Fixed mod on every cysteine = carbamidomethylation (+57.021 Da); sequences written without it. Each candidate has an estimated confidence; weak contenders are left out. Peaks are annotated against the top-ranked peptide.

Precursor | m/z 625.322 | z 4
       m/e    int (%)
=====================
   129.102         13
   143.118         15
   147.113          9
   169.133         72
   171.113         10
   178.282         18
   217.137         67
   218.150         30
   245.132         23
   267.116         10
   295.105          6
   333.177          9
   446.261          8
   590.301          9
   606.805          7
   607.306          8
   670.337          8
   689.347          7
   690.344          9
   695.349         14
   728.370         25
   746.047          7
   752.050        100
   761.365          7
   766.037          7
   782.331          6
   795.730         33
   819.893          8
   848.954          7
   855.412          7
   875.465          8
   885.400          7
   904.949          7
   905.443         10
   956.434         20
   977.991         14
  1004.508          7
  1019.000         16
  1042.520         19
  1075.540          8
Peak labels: 147.113 = y1+ | 218.150 = y2+ | 333.177 = y3+ | 446.261 = y4+ | 875.465 = y8+ | 1004.508 = y9+ | 1075.540 = y10+ | 606.805 = y11++ | 728.370 = y13++ | 848.954 = y15++ | 977.991 = y17++ | 1042.520 = y18++ | 695.349 = y18+++ | 752.050 = y20+++ | 795.730 = y21+++ | 245.132 = b2+ | 129.102 = y1-H2O+ | 217.137 = a2+ | 143.118 = internal AV-CO | 171.113 = internal AV | 607.306 = y11++ iso1
Putative peptide: LMAVEEELKKDHAEMQAVIDAK 99%
PTMs: none
Calculated mass: 2497.2556 Da
Share of listed intensity explained: 64%
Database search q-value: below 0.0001
Order not fixed by the main ion series: A3-V4, L8-K9, K10-D11, M15-V18

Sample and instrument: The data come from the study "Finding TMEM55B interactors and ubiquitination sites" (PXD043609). The material is from Homo sapiens. Recorded for this sample: strain: U2OS; material: cells; genotype: overexpression of TMEM55B-GFP; extract: GFP immunoprecipitation, gel bands. The enzyme used for digestion was trypsin. For these measurements the instrument was Orbitrap Fusion Lumos and fragmentation was done by HCD.